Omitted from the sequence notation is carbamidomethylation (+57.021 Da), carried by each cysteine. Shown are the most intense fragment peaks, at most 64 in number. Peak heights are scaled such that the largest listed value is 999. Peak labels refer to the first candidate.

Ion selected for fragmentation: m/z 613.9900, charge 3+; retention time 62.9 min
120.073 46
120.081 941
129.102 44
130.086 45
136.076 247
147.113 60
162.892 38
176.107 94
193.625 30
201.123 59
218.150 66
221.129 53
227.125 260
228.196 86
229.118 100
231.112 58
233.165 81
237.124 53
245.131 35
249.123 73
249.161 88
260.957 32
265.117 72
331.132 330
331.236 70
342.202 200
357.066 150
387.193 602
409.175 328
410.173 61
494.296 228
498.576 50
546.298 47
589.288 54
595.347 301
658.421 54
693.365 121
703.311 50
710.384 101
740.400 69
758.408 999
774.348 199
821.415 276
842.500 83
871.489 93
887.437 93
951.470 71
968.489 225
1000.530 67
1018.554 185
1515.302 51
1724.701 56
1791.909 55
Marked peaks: 147.113 y1, 218.150 y2, 331.236 y3, 494.296 y4, 595.347 y5, 758.408 y6, 871.489 y7, 1018.554 y8, 546.298 b5, 693.365 b6, 821.415 b7, 968.489 b8, 129.102 y1-H2O, 130.086 y1-NH3, 201.123 y2-NH3, 740.400 y6-H2O, 951.470 b8-NH3, 221.129 internal-TF-CO, 231.112 internal-TF-H2O, 237.124 internal-YT-CO, 245.131 internal-PF, 249.123 internal-TF, 265.117 internal-YT, 120.081 immonium F, 136.076 immonium Y
Sequence: IPFSTFQFLYTYIAK isolated at M+1 [0.50] / IPFSTFQ(+0.98)FLYTYIAK [0.35]
Protein match: Ropporin-1A (ROPN1, Q9HAT0)
Location: 156-170

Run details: Organism of origin: Homo sapiens. The peptides come from proteins digested with trypsin. Acquired with HCD fragmentation.